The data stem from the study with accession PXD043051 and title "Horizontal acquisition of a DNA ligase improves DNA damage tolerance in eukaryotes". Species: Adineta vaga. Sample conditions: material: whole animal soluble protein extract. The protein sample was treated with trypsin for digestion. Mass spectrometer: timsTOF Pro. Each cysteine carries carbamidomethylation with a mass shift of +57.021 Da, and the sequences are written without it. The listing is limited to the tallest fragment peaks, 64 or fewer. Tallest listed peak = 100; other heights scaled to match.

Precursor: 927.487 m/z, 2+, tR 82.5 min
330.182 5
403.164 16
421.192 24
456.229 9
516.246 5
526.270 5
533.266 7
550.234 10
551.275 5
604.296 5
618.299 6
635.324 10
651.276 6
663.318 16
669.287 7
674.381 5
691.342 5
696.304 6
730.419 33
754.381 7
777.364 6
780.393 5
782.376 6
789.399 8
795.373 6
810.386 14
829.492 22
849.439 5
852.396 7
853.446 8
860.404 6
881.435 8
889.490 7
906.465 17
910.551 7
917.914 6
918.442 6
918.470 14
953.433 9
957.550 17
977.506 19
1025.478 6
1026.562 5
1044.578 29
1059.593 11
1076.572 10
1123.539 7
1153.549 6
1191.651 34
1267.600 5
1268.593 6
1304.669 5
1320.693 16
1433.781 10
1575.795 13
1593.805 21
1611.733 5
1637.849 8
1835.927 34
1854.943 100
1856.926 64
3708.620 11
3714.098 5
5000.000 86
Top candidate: FLCLEFSQVNNTLLR
Reliability: high, 99%
Also possible: nothing close
Elemental formula: C83H132N22O24S; Monoisotopic mass: 1852.9506 Da; Bond coverage: 8 of 14; Observed mass: 1852.959 Da; Residues the ladder does not order: F1-L2, N10-R15
Identified fragments: y_6 730.419, y_7 829.492, y_8 957.550, y_9 1044.578, y_10 1191.651, y_11 1320.693, y_12 1433.781, y_13 1593.805, b_3 421.192, b_5 663.318, b_6 810.386, b_8 1025.478, y_9-H2O 1026.562, y_13-H2O 1575.795, a_5 635.324, int. CLE 403.164, int. LCLE 516.246, int. CLEF 550.234